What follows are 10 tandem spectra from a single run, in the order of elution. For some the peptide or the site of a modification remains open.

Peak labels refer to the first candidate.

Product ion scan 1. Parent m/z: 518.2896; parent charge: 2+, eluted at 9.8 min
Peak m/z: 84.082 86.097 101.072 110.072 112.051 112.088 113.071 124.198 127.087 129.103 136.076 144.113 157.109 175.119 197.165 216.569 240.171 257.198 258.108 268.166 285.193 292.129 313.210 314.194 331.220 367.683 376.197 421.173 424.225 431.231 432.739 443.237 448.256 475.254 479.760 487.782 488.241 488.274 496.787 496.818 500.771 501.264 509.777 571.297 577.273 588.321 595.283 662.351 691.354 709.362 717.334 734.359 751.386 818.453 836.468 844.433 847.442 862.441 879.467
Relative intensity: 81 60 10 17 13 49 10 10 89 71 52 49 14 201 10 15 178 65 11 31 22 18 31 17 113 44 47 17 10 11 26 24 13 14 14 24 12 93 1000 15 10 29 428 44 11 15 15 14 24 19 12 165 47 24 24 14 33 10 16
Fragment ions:
m/z 175.119: y1 +R
m/z 331.220: y2 +R
m/z 588.321: y4 +QE
m/z 751.386: y5 +Y
m/z 376.197: y5²⁺
m/z 432.739: y6²⁺ +I
m/z 285.193: b2 +K[Carbamyl]I
m/z 448.256: b3 +Y
m/z 431.231: b6²⁺ +QER
m/z 157.109: y1-H2O
m/z 313.210: y2-H2O
m/z 314.194: y2-NH3
m/z 443.237: y3-NH3
m/z 571.297: y4-NH3
m/z 734.359: y5-NH3
m/z 367.683: y5-NH3²⁺
m/z 847.442: y6-NH3
m/z 424.225: y6-NH3²⁺
m/z 268.166: b2-NH3
m/z 844.433: b6-NH3
m/z 144.113: a1
m/z 257.198: a2
m/z 509.777: p-NH3²⁺
m/z 258.108: QE internal
m/z 292.129: YQ internal
m/z 421.173: YQE internal
m/z 577.273: YQER internal
m/z 86.097: Imm-L/I
m/z 101.072: Imm-Q
m/z 112.088: Imm-R-NH3
m/z 136.076: Imm-Y
Peptide candidates:
1. K[Carbamyl]IYQERR (75%)
2. [Carbamyl]-KIYQERR (15%)
Positional isomers that this scan does not fully resolve.
Observed mass: 1034.565 Da

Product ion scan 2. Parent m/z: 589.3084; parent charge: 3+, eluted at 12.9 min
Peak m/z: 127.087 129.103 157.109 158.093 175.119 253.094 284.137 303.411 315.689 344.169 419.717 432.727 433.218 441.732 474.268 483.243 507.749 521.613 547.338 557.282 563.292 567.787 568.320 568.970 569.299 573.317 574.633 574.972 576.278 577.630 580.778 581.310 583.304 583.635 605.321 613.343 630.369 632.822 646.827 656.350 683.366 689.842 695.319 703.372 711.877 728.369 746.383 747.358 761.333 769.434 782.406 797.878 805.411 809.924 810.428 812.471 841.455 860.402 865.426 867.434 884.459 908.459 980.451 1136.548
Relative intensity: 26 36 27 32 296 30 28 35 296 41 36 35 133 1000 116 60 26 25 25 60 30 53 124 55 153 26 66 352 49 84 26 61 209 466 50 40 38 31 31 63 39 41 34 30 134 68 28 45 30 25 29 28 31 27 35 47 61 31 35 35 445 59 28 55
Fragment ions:
m/z 175.119: y1 +R
m/z 474.268: y4 +PTT
m/z 630.369: y5 +R
m/z 315.689: y5²⁺
m/z 441.732: y7²⁺ +HD
m/z 605.321: y10²⁺ +VID
m/z 683.366: y12²⁺ +GV
m/z 711.877: y13²⁺ +G
m/z 344.169: b3 +[Carbamyl]-SGR
m/z 557.282: b6 +GGV
m/z 656.350: b7 +V
m/z 769.434: b8 +I
m/z 884.459: b9 +D
m/z 1136.548: b11 +HD
m/z 646.827: b12²⁺ +R
m/z 157.109: y1-H2O
m/z 158.093: y1-NH3
m/z 613.343: y5-NH3
m/z 728.369: y6-NH3
m/z 865.426: y7-NH3
m/z 432.727: y7-H2O²⁺
m/z 433.218: y7-NH3²⁺
m/z 980.451: y8-NH3
m/z 809.924: y15-NH3²⁺
m/z 867.434: b9-NH3
m/z 583.304: p-H2O³⁺
m/z 583.635: p-NH3³⁺
m/z 253.094: DH internal
m/z 810.428: y15-NH3²⁺ iso1
Peptide candidates:
1. [Carbamyl]-SGRGGVVIDHDRPTTR (65%)
Observed mass: 1764.903 Da

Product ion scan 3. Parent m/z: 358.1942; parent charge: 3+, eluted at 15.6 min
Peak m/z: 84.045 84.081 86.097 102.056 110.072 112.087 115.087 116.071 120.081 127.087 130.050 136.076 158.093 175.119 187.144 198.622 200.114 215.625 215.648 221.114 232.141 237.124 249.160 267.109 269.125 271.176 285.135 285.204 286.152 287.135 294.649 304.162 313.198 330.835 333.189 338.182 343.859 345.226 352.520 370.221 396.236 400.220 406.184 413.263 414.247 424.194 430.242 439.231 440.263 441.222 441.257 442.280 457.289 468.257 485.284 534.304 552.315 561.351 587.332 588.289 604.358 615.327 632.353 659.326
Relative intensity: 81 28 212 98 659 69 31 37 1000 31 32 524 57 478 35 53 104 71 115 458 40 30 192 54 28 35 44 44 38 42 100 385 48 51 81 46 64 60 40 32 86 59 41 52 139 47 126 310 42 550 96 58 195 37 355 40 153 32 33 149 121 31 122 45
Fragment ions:
m/z 175.119: y1 +R
m/z 304.162: y2 +E
m/z 441.222: y3 +H
m/z 221.114: y3²⁺
m/z 588.289: y4 +F
m/z 294.649: y4²⁺
m/z 659.326: y5 +A
m/z 200.114: b1 +[Carbamyl]-R
m/z 313.198: b2 +I
m/z 414.247: b3 +T
m/z 485.284: b4 +A
m/z 632.353: b5 +F
m/z 158.093: y1-NH3
m/z 286.152: y2-H2O
m/z 287.135: y2-NH3
m/z 424.194: y3-NH3
m/z 396.236: b3-H2O
m/z 198.622: b3-H2O²⁺
m/z 468.257: b4-NH3
m/z 615.327: b5-NH3
m/z 285.204: a2
m/z 457.289: a4
m/z 604.358: a5
m/z 352.520: p-NH3³⁺
m/z 267.109: HE internal
m/z 285.135: FH internal
m/z 84.045: Imm-E-H2O
m/z 86.097: Imm-L/I
m/z 102.056: Imm-E
m/z 110.072: Imm-H
m/z 112.087: Imm-R-NH3
m/z 120.081: Imm-F
Peptide candidates:
1. [Carbamyl]-RITAFHER (90%)
PTMs: carbamylation on the N-terminus | Share of listed intensity explained: 70% | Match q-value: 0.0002 | Observed mass: 1071.561 Da

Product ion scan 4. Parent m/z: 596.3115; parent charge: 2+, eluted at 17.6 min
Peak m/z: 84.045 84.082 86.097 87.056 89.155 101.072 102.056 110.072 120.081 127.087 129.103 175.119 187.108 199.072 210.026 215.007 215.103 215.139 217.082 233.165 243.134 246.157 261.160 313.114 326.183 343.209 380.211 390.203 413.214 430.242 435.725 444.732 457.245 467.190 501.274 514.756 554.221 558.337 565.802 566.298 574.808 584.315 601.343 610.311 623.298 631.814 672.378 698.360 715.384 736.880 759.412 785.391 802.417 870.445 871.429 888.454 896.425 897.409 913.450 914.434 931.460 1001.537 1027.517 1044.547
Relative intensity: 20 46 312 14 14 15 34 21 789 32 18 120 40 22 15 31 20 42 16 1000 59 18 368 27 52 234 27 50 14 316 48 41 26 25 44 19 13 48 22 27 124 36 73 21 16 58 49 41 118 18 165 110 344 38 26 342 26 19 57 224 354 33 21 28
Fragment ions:
m/z 175.119: y1 +R
m/z 246.157: y2 +A
m/z 343.209: y3 +P
m/z 430.242: y4 +S
m/z 601.343: y5 +K[Carbamyl]
m/z 715.384: y6 +N
m/z 802.417: y7 +S
m/z 931.460: y8 +E
m/z 1044.547: y9 +L
m/z 261.160: b2 +FL
m/z 390.203: b3 +E
m/z 326.183: y3-NH3
m/z 413.214: y4-NH3
m/z 584.315: y5-NH3
m/z 698.360: y6-NH3
m/z 785.391: y7-NH3
m/z 913.450: y8-H2O
m/z 914.434: y8-NH3
m/z 1027.517: y9-NH3
m/z 233.165: a2
m/z 199.072: ES-H2O internal
m/z 215.139: LE-CO internal
m/z 217.082: ES internal
m/z 243.134: LE internal
m/z 84.045: Imm-E-H2O
m/z 86.097: Imm-L/I
m/z 87.056: Imm-N
m/z 102.056: Imm-E
m/z 120.081: Imm-F
Peptide candidates:
1. FLESNK[Carbamyl]SPAR (90%)
PTMs: carbamylation on K6 | Share of listed intensity explained: 76% | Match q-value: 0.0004 | Observed mass: 1190.608 Da

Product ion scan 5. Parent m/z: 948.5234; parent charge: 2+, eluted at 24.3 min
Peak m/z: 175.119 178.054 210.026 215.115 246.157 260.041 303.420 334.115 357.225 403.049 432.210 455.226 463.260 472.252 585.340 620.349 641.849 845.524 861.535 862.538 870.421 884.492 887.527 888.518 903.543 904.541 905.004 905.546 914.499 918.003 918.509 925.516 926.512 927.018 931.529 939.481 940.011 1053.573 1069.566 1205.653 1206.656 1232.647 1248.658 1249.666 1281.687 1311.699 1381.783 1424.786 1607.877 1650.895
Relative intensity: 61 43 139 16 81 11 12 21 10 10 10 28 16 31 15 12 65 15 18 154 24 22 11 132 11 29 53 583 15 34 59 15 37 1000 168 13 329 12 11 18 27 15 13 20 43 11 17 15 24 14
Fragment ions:
m/z 175.119: y1 +R
m/z 246.157: y2 +A
m/z 472.252: y4 +PE
m/z 1069.566: y9
m/z 357.225: b3 +TVR
m/z 585.340: b5 +EV
m/z 1311.699: b11
m/z 1424.786: b12 +L
m/z 1650.895: b14 +PE
m/z 455.226: y4-NH3
m/z 940.011: p-NH3²⁺
Peptide candidates:
1. TVREVAK[Carbamyl]EQQVLPEAR (35%)
Observed mass: 1895.032 Da

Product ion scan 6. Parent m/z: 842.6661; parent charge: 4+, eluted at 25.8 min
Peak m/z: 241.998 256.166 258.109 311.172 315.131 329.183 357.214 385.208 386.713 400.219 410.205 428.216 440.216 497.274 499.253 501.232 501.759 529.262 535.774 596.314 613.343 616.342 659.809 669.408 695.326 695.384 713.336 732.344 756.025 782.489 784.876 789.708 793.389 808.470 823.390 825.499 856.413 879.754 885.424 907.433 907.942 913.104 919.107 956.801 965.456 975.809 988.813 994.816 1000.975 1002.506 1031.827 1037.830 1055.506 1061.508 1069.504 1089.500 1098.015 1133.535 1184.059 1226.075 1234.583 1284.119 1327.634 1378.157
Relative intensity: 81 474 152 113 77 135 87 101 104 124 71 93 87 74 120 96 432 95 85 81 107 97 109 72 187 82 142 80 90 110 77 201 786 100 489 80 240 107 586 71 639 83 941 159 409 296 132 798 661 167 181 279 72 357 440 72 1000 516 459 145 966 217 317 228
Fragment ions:
m/z 386.713: y7²⁺
m/z 1002.506: y9 +TE
m/z 501.759: y9²⁺
m/z 659.809: y12²⁺ +SND
m/z 695.326: y13²⁺ +A
m/z 793.389: y15²⁺ +PV
m/z 529.262: y15³⁺
m/z 907.942: y17²⁺ +TQ
m/z 965.456: y18²⁺ +D
m/z 1000.975: y19²⁺ +A
m/z 1069.504: y20²⁺ +H
m/z 713.336: y20³⁺
m/z 1098.015: y21²⁺ +G
m/z 732.344: y21³⁺
m/z 1133.535: y22²⁺ +A
m/z 756.025: y22³⁺
m/z 1184.059: y23²⁺ +T
m/z 789.708: y23³⁺
m/z 1234.583: y24²⁺ +T
m/z 823.390: y24³⁺
m/z 1284.119: y25²⁺ +V
m/z 856.413: y25³⁺
m/z 1327.634: y26²⁺ +S
m/z 885.424: y26³⁺
m/z 1378.157: y27²⁺ +T
m/z 919.107: y27³⁺
m/z 956.801: y28³⁺ +L
m/z 975.809: y29³⁺ +G
m/z 994.816: y30³⁺ +G
m/z 1037.830: y31³⁺ +E
m/z 1061.508: y32³⁺ +A
m/z 256.166: b3 +ALA
m/z 385.208: b4 +E
m/z 499.253: b6 +GG
m/z 784.876: y15-NH3²⁺
m/z 1089.500: y21-NH3²⁺
m/z 1226.075: y24-NH3²⁺
m/z 357.214: a4
m/z 258.109: AEG internal
m/z 315.131: AEGG internal
m/z 329.183: GGLT internal
Peptide candidates:
1. ALAEGGLTSVTTAGHADTQPVASNDTEAGRAQNR with an M+1 precursor (99%)
PTMs: none | Share of listed intensity explained: 86% | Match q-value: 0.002 | Observed mass: 3366.635 Da (M+1 peak)

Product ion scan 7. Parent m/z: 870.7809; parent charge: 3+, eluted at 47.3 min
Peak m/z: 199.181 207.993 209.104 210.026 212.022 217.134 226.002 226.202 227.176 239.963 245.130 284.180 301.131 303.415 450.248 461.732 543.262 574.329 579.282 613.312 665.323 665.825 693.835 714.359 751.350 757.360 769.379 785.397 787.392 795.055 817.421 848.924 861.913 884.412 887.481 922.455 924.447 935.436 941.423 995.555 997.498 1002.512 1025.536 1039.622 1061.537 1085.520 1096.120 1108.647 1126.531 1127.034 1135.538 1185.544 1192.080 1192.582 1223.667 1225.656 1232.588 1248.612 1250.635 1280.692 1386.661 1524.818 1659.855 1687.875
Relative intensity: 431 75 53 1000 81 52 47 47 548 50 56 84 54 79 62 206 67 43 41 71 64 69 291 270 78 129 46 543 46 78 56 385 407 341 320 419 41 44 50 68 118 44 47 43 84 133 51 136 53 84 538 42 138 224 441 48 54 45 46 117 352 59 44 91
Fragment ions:
m/z 450.248: y4
m/z 613.312: y5 +Y
m/z 714.359: y6 +T
m/z 785.397: y7 +A
m/z 922.455: y8 +H
m/z 461.732: y8²⁺
m/z 1085.520: y9 +Y
m/z 543.262: y9²⁺
m/z 1232.588: y10 +F
m/z 665.323: y11²⁺ +P
m/z 1386.661: y12 +G
m/z 693.835: y12²⁺
m/z 751.350: y13²⁺ +N[Deamidated]
m/z 1135.538: y20²⁺
m/z 757.360: y20³⁺
m/z 1192.080: y21²⁺ +L
m/z 795.055: y21³⁺
m/z 1248.612: y22²⁺ +L
m/z 227.176: b2 +LL
m/z 995.555: b9
m/z 1108.647: b10 +L
m/z 1223.667: b11 +N[Deamidated]
m/z 1280.692: b12 +G
m/z 1524.818: b14 +PF
m/z 1687.875: b15 +Y
m/z 1126.531: y20-H2O²⁺
m/z 1127.034: y20-NH3²⁺
m/z 199.181: a2
m/z 209.104: HA internal
m/z 217.134: PF-CO internal
m/z 245.130: PF internal
m/z 301.131: YH internal
m/z 665.825: y11²⁺ iso1
m/z 1192.582: y21²⁺ iso1
Peptide candidates:
1. LLLPSERGELN[Deamidated]GPFYHATYAGFR with an M+1 precursor (90%)
PTMs: deamidation on N11 | Share of listed intensity explained: 61% | Observed mass: 2609.321 Da (M+1 peak)

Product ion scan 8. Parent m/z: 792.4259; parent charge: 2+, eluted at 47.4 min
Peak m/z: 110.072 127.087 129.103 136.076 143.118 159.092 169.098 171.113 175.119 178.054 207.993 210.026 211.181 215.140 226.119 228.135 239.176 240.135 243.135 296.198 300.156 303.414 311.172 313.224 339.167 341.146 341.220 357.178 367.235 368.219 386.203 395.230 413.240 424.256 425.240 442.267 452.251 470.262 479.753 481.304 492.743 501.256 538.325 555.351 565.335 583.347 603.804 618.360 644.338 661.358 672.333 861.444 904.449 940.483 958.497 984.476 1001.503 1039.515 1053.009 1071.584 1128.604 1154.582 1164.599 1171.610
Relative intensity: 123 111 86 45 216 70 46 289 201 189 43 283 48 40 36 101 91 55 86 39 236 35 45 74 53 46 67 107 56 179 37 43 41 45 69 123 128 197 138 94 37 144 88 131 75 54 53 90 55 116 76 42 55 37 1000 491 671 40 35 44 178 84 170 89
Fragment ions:
m/z 175.119: y1 +R
m/z 661.358: y5
m/z 904.449: y8 +GAD
m/z 1001.503: y9 +P
m/z 501.256: y9²⁺
m/z 1171.610: y11 +GL
m/z 171.113: b2 +GL
m/z 300.156: b3 +E
m/z 413.240: b4 +L
m/z 470.262: b5 +G
m/z 583.347: b6 +L
m/z 644.338: y5-NH3
m/z 984.476: y9-NH3
m/z 492.743: y9-NH3²⁺
m/z 1154.582: y11-NH3
m/z 395.230: b4-H2O
m/z 452.251: b5-H2O
m/z 565.335: b6-H2O
m/z 143.118: a2
m/z 442.267: a5
m/z 555.351: a6
m/z 215.140: LE-CO internal
m/z 226.119: PGA internal
m/z 243.135: LE internal
m/z 341.146: PGAD internal
Peptide candidates:
1. GLELGLPGADSIK[Carbamyl]DR (85%)
PTMs: carbamylation on K13 | Share of listed intensity explained: 47% | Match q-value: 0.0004 | Observed mass: 1582.837 Da

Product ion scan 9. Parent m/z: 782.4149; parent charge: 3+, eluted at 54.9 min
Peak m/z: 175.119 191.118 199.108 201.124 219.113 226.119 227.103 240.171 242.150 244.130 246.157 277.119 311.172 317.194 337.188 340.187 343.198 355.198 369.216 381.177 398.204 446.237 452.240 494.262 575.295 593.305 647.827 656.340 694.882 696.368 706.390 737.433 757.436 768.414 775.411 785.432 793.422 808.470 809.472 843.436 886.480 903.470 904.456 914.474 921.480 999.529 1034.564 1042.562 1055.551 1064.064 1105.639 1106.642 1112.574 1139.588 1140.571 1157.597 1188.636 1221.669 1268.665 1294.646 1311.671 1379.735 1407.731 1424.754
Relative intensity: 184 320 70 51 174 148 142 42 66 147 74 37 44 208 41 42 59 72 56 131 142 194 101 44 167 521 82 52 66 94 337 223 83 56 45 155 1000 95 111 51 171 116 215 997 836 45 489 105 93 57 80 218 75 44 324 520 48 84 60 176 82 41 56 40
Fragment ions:
m/z 175.119: y1 +R
m/z 246.157: y2 +A
m/z 317.194: y3 +A
m/z 446.237: y4 +E
m/z 593.305: y5 +F
m/z 706.390: y6 +L
m/z 793.422: y7 +S
m/z 921.480: y8 +Q
m/z 1034.564: y9 +L
m/z 1064.064: y18²⁺
m/z 219.113: b2 +AF
m/z 575.295: b5 +AER
m/z 785.432: b7 +PI
m/z 914.474: b8 +E
m/z 1140.571: b10 +PE
m/z 1311.671: b11 +K[Carbamyl]
m/z 656.340: b11²⁺
m/z 1424.754: b12 +L
m/z 775.411: y7-H2O
m/z 903.470: y8-H2O
m/z 904.456: y8-NH3
m/z 452.240: y8-H2O²⁺
m/z 1188.636: y10-NH3
m/z 1055.551: y18-NH3²⁺
m/z 1294.646: b11-NH3
m/z 647.827: b11-NH3²⁺
m/z 1407.731: b12-NH3
m/z 191.118: a2
m/z 757.436: a7
m/z 886.480: a8
m/z 1112.574: a10
m/z 199.108: EP-CO internal
m/z 201.124: SL internal
m/z 227.103: EP internal
m/z 242.150: LQ internal
m/z 277.119: FE internal
m/z 340.187: PIE internal
m/z 398.204: PEK[Carbamyl] internal
Peptide candidates:
1. AFAERPIEPEK[Carbamyl]LQSLFEAAR (90%)
PTMs: carbamylation on K11 | Share of listed intensity explained: 75% | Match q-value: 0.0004 | Observed mass: 2344.223 Da

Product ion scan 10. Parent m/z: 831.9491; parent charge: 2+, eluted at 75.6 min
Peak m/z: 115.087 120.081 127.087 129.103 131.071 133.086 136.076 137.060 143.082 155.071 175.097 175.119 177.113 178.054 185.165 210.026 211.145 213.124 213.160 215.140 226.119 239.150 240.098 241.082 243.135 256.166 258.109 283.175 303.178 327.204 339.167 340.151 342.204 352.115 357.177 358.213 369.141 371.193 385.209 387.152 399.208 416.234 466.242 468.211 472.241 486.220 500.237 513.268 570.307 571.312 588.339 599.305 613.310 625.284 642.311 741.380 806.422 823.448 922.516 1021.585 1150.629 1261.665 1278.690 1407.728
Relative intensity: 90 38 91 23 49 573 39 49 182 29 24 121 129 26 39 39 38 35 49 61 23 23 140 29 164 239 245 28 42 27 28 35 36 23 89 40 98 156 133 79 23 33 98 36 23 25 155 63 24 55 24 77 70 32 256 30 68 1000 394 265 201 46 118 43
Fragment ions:
m/z 175.119: y1 +R
m/z 303.178: y2 +Q
m/z 466.242: y3 +Y
m/z 613.310: y4 +F
m/z 823.448: y6 +PL
m/z 922.516: y7 +V
m/z 1021.585: y8 +V
m/z 1150.629: y9 +E
m/z 1278.690: y10 +Q
m/z 1407.728: y11 +E
m/z 143.082: b1 +[Carbamyl]-V
m/z 256.166: b2 +L
m/z 385.209: b3 +E
m/z 513.268: b4 +Q
m/z 642.311: b5 +E
m/z 741.380: b6 +V
m/z 806.422: y6-NH3
m/z 1261.665: y10-NH3
m/z 625.284: b5-NH3
m/z 115.087: a1
m/z 211.145: PL internal
m/z 215.140: LE-CO internal
m/z 240.098: EQ-H2O internal
m/z 243.135: LE internal
m/z 258.109: EQ internal
m/z 339.167: QEV-H2O internal
m/z 357.177: QEV internal
m/z 358.213: PLF internal
m/z 369.141: EQE-H2O internal
m/z 371.193: LEQ internal
m/z 387.152: EQE internal
m/z 486.220: EQEV internal
m/z 500.237: LEQE internal
m/z 120.081: Imm-F
m/z 136.076: Imm-Y
Peptide candidates:
1. [Carbamyl]-VLEQEVVPLFYQR (90%)
PTMs: carbamylation on the N-terminus | Share of listed intensity explained: 74% | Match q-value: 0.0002 | Observed mass: 1661.884 Da

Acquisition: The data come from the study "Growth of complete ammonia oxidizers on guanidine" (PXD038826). Taxon: Candidatus Nitrospira inopinata. Cells lysed in urea/thiourea, reduced with DTT, alkylated with iodoacetamide, trypsin digested, desalted on C18 ZipTips; nanoLC-MS on Q Exactive HF, Orbitrap MS 350-1550 m/z at 120,000 resolution. Protein cleavage by trypsin. The spectra come from Q Exactive HF, and fragmentation was by HCD.